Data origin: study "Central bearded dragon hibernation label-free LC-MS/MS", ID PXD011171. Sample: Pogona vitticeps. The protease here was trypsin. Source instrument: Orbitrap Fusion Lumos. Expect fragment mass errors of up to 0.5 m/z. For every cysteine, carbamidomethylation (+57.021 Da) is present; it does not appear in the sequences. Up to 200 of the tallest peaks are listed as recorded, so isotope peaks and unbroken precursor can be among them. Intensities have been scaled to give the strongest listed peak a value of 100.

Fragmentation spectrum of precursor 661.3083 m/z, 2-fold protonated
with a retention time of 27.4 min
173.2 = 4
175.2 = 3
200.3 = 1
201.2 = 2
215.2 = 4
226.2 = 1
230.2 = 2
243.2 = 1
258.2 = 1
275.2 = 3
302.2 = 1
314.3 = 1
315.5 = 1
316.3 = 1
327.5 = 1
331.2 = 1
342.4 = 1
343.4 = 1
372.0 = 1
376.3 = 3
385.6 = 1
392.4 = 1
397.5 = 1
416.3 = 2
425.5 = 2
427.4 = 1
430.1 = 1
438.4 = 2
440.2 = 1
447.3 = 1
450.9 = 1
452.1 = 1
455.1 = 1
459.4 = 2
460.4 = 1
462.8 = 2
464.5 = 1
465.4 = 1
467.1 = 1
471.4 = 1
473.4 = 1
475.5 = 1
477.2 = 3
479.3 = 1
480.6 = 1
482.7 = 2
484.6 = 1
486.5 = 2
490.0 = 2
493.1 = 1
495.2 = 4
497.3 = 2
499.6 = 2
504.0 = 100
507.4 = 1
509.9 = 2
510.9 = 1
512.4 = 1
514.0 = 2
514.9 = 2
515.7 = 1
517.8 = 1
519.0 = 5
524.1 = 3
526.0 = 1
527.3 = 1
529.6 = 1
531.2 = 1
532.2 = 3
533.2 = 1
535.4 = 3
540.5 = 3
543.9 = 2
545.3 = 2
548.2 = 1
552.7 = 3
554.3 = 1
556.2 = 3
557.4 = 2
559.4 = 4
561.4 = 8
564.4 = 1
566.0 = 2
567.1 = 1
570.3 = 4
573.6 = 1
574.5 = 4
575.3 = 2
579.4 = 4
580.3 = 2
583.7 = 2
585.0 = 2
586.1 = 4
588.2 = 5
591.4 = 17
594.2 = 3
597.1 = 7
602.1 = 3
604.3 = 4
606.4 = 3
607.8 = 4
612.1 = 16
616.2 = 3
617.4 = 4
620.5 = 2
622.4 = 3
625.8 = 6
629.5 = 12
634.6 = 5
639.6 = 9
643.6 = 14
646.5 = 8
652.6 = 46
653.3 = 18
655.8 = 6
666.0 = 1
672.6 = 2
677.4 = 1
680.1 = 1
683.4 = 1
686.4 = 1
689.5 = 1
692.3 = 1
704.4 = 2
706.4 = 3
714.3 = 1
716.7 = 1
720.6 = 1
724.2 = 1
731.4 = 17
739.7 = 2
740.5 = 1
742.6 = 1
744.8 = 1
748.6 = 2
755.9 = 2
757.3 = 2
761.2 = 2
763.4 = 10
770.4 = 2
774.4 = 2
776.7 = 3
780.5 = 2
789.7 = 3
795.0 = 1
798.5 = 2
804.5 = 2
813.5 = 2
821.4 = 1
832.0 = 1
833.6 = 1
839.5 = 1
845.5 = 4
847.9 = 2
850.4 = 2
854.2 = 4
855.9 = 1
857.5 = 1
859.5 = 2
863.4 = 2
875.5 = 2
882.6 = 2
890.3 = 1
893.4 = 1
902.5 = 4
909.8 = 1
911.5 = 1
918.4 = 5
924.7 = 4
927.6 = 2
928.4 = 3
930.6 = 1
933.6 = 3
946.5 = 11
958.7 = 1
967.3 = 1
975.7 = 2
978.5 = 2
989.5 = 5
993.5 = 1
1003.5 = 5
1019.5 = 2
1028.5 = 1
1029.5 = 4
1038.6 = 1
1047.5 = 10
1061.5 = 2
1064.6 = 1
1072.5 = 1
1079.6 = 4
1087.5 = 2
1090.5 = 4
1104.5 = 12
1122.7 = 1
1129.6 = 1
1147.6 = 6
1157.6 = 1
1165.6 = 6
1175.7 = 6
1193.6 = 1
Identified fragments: y1 at 175.2 | y4 at 376.3 | y5 at 477.2 | y6 at 591.4 | y7 at 706.4 | y8 at 763.4 | y10 2+ at 504.0 | b2 at 201.2 | b5 at 559.4 | b7 at 731.4 | b8 at 845.5 | b9 at 946.5 | b10 at 1003.5 | b11 at 1090.5 | b12 at 1147.6 | y2-NH3 at 215.2 | y11-NH3 at 1104.5 | b9-H2O at 928.4 | a2 at 173.2 | precursor-H2O 2+ at 652.6
Peptide: SLDSRGDNTGSGR
Match confidence: 99%
Mods: none
Chemical formula: C49H84N20O23
Calculated mass: 1320.6018 Da
Precursor mass error: +0.2 ppm
Cleavages seen: 10 of 12
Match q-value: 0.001
Precursor neutral mass: 1320.602 Da
Residues whose order the peaks leave open: S1-L2, S4-R5